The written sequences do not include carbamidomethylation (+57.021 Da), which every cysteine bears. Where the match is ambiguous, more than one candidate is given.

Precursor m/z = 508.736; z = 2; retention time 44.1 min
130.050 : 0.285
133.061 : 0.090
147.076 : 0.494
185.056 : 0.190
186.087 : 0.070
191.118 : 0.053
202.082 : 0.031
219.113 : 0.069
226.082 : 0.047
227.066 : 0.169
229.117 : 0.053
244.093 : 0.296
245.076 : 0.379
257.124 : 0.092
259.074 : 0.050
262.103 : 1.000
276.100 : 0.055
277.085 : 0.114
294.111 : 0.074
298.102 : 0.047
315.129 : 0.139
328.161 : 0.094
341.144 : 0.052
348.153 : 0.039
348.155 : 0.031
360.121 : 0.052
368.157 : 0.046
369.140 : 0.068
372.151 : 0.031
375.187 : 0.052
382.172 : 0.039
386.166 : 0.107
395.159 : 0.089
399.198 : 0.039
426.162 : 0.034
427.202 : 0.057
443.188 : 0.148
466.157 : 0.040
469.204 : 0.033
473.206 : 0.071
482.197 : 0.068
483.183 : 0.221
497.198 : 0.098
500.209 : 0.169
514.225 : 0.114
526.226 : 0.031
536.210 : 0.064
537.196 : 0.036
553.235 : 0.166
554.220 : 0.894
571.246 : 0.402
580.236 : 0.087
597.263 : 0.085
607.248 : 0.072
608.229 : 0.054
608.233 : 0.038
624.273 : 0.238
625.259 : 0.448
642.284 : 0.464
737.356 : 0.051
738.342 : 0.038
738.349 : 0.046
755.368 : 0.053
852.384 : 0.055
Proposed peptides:
1) QDAANAAIDQ (0.99)
Theoretical neutral mass: 1015.4571 Da
Explained intensity: 76%
Backbone bonds with an ion: 8 of 9
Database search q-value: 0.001
Measured neutral mass: 1015.457 Da
Cleavage: one end was not made by the enzyme
Residues the ladder does not order: Q1-D2
Peak identities:
- 147.076: y1
- 262.103: y2
- 375.187: y3
- 244.093: b2
- 315.129: b3
- 386.166: b4
- 500.209: b5
- 571.246: b6
- 642.284: b7
- 755.368: b8
- 130.050: y1-NH3
- 245.076: y2-NH3
- 226.082: b2-H2O
- 227.066: b2-NH3
- 298.102: b3-NH3
- 368.157: b4-H2O
- 369.140: b4-NH3
- 482.197: b5-H2O
- 483.183: b5-NH3
- 553.235: b6-H2O
- 554.220: b6-NH3
- 624.273: b7-H2O
- 625.259: b7-NH3
- 737.356: b8-H2O
- 738.342: b8-NH3
- 852.384: b9-H2O
- 186.087: AN internal
- 229.117: ID internal
- 257.124: AAN internal
- 328.161: AANA internal
- 372.151: DAAN internal

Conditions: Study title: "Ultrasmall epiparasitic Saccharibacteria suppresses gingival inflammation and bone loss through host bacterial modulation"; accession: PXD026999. The material is from Schaalia odontolytica. The study asks how association with the ultrasmall epibiont Saccharibacteria (TM7) changes its host bacterium Schaalia odontolytica XH001 and its ability to induce periodontal inflammation. Cell wall proteomes of XH001 cultures with and without the TM7 epibiont (5 biological replicates each) were compared by nanoLC-MS/MS. Sample details: material: cell wall; medium: brain heart infusion (BHI) broth; time: 24 h growth; extract: mutanolysin-released cell wall proteins. For digestion, trypsin was used. Data acquired on Orbitrap Fusion.